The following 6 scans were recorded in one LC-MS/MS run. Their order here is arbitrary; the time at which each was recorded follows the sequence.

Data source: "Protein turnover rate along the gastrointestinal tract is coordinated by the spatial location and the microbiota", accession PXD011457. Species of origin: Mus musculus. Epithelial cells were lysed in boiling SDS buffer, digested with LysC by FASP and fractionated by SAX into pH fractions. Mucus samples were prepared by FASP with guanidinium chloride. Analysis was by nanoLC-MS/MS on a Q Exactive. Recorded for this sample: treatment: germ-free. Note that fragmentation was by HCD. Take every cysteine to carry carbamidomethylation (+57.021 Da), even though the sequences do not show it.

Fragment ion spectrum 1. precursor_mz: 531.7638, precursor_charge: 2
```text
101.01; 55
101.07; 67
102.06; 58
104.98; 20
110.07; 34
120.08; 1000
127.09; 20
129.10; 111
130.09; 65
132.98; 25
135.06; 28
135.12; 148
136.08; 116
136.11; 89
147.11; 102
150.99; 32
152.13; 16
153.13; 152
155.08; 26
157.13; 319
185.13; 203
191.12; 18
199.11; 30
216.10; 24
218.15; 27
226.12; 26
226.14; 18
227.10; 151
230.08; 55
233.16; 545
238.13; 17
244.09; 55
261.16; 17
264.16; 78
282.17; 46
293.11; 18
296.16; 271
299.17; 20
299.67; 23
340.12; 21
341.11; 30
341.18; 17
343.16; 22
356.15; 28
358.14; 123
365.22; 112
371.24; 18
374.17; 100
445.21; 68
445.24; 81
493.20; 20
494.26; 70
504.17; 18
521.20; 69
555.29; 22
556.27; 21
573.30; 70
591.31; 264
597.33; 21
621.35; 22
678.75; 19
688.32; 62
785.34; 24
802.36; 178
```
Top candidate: FINDQYEK[+6.0201]
Chance of being right: 0.99
Could also be: nothing close
Ion assignments: 101.07 Q immonium, 102.06 E immonium, 120.08 F immonium, 135.12 y1-H2O, 136.08 Y immonium, 136.11 y1-NH3, 153.13 y1, 216.10 internal DQ-CO, 230.08 internal ND, 233.16 a2, 244.09 internal DQ, 261.16 b2, 264.16 y2-H2O, 282.17 y2, 293.11 internal YE, 343.16 internal IND, 358.14 internal NDQ, 445.24 y3, 521.20 internal NDQY, 555.29 y4-H2O, 556.27 y4-NH3, 573.30 y4, 688.32 y5, 785.34 y6-NH3, 802.36 y6
RT: 23.1 min

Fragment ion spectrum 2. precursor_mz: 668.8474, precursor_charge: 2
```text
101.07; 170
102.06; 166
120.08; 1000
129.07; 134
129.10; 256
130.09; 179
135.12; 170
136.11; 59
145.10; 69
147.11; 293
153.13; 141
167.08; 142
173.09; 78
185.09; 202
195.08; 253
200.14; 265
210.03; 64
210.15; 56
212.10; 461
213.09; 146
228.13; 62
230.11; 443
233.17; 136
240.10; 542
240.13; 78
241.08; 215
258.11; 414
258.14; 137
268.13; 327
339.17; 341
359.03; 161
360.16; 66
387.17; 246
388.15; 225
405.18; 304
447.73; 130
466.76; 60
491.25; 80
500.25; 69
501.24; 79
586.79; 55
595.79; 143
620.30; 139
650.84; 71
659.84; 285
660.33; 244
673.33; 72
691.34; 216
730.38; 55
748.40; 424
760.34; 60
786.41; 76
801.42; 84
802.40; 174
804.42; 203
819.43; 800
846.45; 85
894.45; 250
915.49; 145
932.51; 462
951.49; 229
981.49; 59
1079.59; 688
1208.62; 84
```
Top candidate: QEFLATRTNEK
Chance of being right: 0.99
Could also be: nothing close
Ion assignments: 101.07 a1, 102.06 E immonium, 120.08 F immonium, 129.10 y1-H2O, 130.09 y1-NH3, 145.10 internal AT-CO, 147.11 y1, 173.09 internal AT, 230.11 a2, 240.10 b2-H2O, 241.08 b2-NH3, 258.11 b2, 258.14 y2-H2O, 387.17 b3-H2O, 388.15 b3-NH3, 405.18 b3, 466.76 y8²⁺, 491.25 y4, 500.25 b4-H2O, 501.24 b4-NH3, 586.79 b10-H2O²⁺, 595.79 b10²⁺, 659.84 precursor-H2O²⁺, 660.33 precursor-NH3²⁺, 673.33 b6-NH3, 730.38 y6-H2O, 748.40 y6, 801.42 y7-H2O, 802.40 y7-NH3, 819.43 y7, 846.45 b7, 915.49 y8-NH3, 932.51 y8, 1079.59 y9, 1208.62 y10
RT: 19.0 min

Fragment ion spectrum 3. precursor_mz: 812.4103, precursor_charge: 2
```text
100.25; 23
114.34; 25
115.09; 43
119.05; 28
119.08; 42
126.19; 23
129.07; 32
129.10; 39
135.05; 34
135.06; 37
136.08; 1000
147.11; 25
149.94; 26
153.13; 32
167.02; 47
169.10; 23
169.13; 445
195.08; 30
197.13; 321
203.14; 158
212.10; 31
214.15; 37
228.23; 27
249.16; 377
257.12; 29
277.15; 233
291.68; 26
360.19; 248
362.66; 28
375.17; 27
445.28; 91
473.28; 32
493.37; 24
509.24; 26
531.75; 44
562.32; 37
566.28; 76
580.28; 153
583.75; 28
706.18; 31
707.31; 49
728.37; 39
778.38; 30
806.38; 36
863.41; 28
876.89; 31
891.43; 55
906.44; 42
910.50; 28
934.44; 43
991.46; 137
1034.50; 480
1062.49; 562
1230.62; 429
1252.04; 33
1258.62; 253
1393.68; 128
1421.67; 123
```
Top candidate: GNYSERVGAGAPVYLA
Chance of being right: 0.99
Could also be: nothing close
Ion assignments: 136.08 Y immonium, 203.14 y2, 257.12 internal GAGA, 360.19 internal PVY, 473.28 internal PVYL, 531.75 b11²⁺, 562.32 y5, 580.28 b12²⁺, 707.31 b6, 806.38 b7, 863.41 b8, 906.44 a9, 934.44 b9, 991.46 b10, 1034.50 a11, 1062.49 b11, 1230.62 a13, 1258.62 b13, 1393.68 a14, 1421.67 b14
RT: 42.9 min

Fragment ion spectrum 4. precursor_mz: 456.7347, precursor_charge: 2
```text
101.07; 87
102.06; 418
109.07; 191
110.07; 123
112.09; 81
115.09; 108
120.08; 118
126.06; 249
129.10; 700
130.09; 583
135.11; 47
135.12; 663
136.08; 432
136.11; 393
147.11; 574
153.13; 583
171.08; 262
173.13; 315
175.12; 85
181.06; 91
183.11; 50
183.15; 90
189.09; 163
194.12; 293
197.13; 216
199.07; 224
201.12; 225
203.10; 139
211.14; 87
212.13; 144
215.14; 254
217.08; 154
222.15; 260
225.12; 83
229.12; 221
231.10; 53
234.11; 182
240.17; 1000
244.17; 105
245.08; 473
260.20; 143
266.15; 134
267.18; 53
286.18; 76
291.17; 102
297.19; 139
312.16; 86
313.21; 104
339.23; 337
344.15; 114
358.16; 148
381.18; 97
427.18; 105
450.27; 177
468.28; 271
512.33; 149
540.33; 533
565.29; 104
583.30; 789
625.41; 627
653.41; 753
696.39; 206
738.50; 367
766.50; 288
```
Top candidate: ESLDEVSK[+6.0201]
Chance of being right: 0.99
Could also be: nothing close
Ion assignments: 102.06 a1, 135.12 y1-H2O, 136.11 y1-NH3, 153.13 y1, 189.09 a2, 199.07 b2-H2O, 217.08 b2, 222.15 y2-H2O, 240.17 y2, 312.16 b3-H2O, 339.23 y3, 344.15 internal DEV, 358.16 internal LDE, 427.18 b4-H2O, 450.27 y4-H2O, 468.28 y4, 565.29 y5-H2O, 583.30 y5, 696.39 y6
RT: 16.6 min

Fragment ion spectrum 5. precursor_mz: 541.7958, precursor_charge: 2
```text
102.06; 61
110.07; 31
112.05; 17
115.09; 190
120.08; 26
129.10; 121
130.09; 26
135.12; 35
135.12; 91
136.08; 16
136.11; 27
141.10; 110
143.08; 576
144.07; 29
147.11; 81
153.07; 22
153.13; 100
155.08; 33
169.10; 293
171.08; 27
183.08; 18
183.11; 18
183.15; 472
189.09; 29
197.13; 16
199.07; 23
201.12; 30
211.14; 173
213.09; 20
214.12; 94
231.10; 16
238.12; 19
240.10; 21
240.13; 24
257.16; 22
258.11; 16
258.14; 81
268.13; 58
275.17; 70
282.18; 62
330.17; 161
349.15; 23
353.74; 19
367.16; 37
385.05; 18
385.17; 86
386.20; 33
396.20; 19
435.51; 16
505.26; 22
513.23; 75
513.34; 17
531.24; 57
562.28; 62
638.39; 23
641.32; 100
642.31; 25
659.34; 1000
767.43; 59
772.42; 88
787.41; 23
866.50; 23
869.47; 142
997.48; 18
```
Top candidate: AAAPLPGTEQK
Chance of being right: 0.99
Could also be: nothing close
Ion assignments: 102.06 E immonium, 115.09 a2, 129.10 y1-H2O, 130.09 y1-NH3, 141.10 internal AP-CO, 143.08 b2, 147.11 y1, 155.08 internal PG, 169.10 internal AP, 183.15 internal PL-CO, 211.14 internal PL, 213.09 internal TE-H2O, 214.12 b3, 231.10 internal TE, 240.10 internal EQ-H2O, 240.13 internal AAP, 257.16 y2-H2O, 258.11 internal EQ, 258.14 y2-NH3, 275.17 y2, 282.18 internal APL, 330.17 y6²⁺, 385.17 internal PGTE, 386.20 y3-H2O, 505.26 y4, 513.23 internal PGTEQ, 562.28 y5, 641.32 y6-H2O, 642.31 y6-NH3, 659.34 y6, 772.42 y7, 869.47 y8
RT: 17.6 min

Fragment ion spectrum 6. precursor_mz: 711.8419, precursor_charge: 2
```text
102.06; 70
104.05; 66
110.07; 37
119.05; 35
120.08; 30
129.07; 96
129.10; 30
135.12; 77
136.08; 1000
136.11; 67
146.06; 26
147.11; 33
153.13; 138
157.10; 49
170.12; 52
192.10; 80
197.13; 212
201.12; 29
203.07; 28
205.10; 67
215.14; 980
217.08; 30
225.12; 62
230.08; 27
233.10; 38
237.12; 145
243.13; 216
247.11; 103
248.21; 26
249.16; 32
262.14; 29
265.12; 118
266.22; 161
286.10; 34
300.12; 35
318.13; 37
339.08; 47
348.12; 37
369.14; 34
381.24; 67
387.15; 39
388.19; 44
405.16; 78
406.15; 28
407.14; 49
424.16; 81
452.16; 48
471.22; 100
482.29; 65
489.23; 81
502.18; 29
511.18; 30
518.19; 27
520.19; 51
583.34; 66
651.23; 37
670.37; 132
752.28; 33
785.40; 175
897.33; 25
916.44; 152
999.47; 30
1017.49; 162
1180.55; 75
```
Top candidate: EIYTMDSTTDIK[+6.0201]
Chance of being right: 0.99
Could also be: nothing close
Ion assignments: 102.06 a1, 104.05 M immonium, 135.12 y1-H2O, 136.08 Y immonium, 136.11 y1-NH3, 153.13 y1, 203.07 internal DS, 205.10 internal TM-CO, 215.14 a2, 217.08 internal TD, 225.12 b2-H2O, 233.10 internal TM, 237.12 internal YT-CO, 243.13 b2, 247.11 internal YT-H2O, 248.21 y2-H2O, 265.12 internal YT, 266.22 y2, 300.12 internal TTD-H2O, 318.13 internal TTD, 348.12 internal TMD, 381.24 y3, 388.19 b3-H2O, 405.16 internal DSTT, 482.29 y4, 489.23 b4-H2O, 511.18 internal YTMD, 583.34 y5, 670.37 y6, 785.40 y7, 916.44 y8, 999.47 y9-H2O, 1017.49 y9, 1180.55 y10
RT: 36.6 min